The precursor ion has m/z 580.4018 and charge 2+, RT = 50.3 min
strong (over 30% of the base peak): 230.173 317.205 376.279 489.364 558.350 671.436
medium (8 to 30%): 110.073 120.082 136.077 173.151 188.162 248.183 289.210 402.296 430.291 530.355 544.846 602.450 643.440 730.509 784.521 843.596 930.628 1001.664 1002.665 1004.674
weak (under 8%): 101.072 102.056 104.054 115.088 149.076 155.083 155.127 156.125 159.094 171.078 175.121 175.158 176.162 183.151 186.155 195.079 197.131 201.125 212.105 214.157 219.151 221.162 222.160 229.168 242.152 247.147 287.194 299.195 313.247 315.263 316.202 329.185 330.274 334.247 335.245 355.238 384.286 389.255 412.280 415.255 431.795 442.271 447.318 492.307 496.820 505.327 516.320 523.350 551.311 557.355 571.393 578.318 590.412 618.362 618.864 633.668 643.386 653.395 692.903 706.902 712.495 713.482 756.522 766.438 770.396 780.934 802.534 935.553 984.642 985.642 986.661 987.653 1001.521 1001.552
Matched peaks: y1+ = 376.279, y2+ = 489.364, y3+ = 602.450, y5+ = 730.509, y6+ = 843.596, b1+ = 317.205, b2+ = 430.291, b4+ = 558.350, b5+ = 671.436, b6+ = 784.521, y5-NH3+ = 713.482, b2-H2O+ = 412.280, a1+ = 289.210, a2+ = 402.296, a4+ = 530.355, a5+ = 643.440, a6+ = 756.522, p-H2O++ = 571.393, internal LGA = 242.152, internal LGAL = 355.238, tag ion = 230.173
Proposed peptide: [+229.1629]-SLGALIK[+229.1629] (medium); or [+229.1629]-SLGLAIK[+229.1629] (very low)
Two adjacent residues could be the other way round.
Neutral mass: 1158.789 Da

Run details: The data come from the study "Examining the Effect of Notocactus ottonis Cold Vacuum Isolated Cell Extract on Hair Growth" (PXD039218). Topical application of a cactus (Notocactus ottonis) cell extract, minoxidil (positive control) or vehicle was tested for hair growth in mice. Back skin was sampled at 1, 2 and 3 weeks for TMT-based proteomics. Experimental condition: organism: Mus musculus; material: skin; treatment: vehicle (propylene glycol, ethanol, water); time: 1 week; fraction: 4. Protease: trypsin. The instrument in this experiment was Q Exactive; ions were fragmented by HCD.